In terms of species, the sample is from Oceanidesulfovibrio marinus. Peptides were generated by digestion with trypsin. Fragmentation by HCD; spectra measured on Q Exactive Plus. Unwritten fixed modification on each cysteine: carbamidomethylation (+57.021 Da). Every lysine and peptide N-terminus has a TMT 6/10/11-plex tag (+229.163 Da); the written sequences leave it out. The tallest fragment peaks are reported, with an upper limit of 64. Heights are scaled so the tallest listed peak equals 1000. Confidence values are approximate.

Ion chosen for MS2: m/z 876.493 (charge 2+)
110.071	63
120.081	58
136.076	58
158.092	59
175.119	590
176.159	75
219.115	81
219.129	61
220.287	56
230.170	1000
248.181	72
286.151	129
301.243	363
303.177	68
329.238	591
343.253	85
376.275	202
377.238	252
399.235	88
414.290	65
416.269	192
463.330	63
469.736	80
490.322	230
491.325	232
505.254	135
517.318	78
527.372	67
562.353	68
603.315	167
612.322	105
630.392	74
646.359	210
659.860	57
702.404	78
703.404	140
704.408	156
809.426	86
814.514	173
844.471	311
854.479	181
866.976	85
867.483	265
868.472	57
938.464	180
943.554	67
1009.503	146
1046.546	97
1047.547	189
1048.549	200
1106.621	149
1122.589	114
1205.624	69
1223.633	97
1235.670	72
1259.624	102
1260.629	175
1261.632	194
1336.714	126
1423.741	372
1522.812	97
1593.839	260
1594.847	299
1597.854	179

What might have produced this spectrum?
VSTEYEALTLLQR - very high

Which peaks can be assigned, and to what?
Y immonium 136.076
y1-NH3 158.092
y1 175.119
tag ion 230.170
y2-NH3 286.151
a1 301.243
y2 303.177
b1 329.238
y3-NH3 399.235
b2 416.269
b3 517.318
y5 630.392
b4 646.359
b5 809.426
y7 814.514
precursor-H2O 2+ 867.483
b6 938.464
y8 943.554
b7 1009.503
y9 1106.621
b8 1122.589
b9-H2O 1205.624
b9 1223.633
y10 1235.670
b10 1336.714
y12 1423.741

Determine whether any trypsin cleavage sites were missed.
No, none.

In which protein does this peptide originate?
Undecaprenyl/decaprenyl-phosphate alpha-N-acetylglucosaminyl 1-phosphate transferase (DQK91_00930, A0A6P1ZLY2), residues 390 to 402.